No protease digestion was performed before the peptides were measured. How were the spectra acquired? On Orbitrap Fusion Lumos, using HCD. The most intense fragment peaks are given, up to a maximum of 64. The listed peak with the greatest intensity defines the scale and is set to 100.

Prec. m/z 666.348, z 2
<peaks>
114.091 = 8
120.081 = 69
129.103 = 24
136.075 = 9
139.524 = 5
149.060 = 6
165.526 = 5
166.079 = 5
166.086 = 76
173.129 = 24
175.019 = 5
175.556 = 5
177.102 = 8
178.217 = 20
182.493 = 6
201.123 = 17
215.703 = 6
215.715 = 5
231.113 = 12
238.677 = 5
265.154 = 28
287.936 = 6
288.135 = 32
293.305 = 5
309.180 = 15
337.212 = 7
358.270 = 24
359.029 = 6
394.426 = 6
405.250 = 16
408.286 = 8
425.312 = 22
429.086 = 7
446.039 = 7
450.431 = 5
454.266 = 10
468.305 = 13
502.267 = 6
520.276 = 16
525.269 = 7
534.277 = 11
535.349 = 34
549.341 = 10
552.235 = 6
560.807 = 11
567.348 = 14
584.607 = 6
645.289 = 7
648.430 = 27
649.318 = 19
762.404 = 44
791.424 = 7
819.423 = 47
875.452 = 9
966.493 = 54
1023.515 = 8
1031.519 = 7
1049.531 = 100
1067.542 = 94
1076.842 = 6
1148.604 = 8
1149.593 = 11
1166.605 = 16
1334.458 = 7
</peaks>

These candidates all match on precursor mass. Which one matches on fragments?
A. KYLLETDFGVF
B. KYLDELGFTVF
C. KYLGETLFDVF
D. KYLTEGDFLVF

Answer: B
The matched b and y ions number 6 for A, 11 for B, 6 for C and 6 for D.

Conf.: 99%
Peak labels: 120.08 [imm F]; 136.08 [imm Y]; 166.09 [y1]; 173.13 [int TV-CO]; 201.12 [int TV]; 265.15 [y2]; 405.25 [b3]; 502.27 [b4-H2O]; 520.28 [b4]; 525.27 [b9-H2O^2]; 534.28 [b9^2]; 649.32 [b5]; 762.40 [b6]; 791.42 [a7]; 819.42 [b7]; 966.49 [b8]; 1049.53 [b9-H2O]; 1067.54 [b9]; 1148.60 [b10-H2O]; 1149.59 [b10-NH3]; 1166.61 [b10]